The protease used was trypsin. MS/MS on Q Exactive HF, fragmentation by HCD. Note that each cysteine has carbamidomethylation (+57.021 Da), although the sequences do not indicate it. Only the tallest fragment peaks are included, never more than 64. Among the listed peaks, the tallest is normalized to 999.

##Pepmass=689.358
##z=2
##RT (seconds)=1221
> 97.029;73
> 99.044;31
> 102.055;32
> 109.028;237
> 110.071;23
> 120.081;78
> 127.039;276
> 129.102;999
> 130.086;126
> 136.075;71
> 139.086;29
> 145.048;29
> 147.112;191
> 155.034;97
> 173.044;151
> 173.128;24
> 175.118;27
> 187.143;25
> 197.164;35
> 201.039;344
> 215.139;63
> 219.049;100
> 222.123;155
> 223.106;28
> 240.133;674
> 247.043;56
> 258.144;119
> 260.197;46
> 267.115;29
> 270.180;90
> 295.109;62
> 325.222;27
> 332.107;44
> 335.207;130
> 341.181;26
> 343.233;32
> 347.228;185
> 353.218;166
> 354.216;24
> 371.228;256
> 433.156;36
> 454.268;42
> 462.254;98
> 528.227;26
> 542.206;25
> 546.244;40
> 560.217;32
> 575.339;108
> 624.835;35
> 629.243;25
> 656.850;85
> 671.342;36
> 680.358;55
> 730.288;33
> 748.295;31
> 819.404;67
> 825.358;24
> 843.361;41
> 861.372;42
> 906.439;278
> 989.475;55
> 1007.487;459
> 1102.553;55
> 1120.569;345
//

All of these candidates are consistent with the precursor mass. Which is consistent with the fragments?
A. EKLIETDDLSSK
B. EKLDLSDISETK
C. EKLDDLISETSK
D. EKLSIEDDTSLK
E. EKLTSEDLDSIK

E, that is, EKLTSEDLDSIK.

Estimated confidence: 99%
Ions assigned:
147.112: y1
260.197: y2
347.228: y3
462.254: y4
575.339: y5
819.404: y7
906.439: y8
1007.487: y9
1120.569: y10
624.835: y11++
258.144: b2
371.228: b3
129.102: y1-H2O
130.086: y1-NH3
989.475: y9-H2O
1102.553: y10-H2O
240.133: b2-H2O
353.218: b3-H2O
454.268: b4-H2O
102.055: a1
343.233: a3
680.358: precursor-H2O++
187.143: int. LT-CO
215.139: int. LT
332.107: int. SED
433.156: int. TSED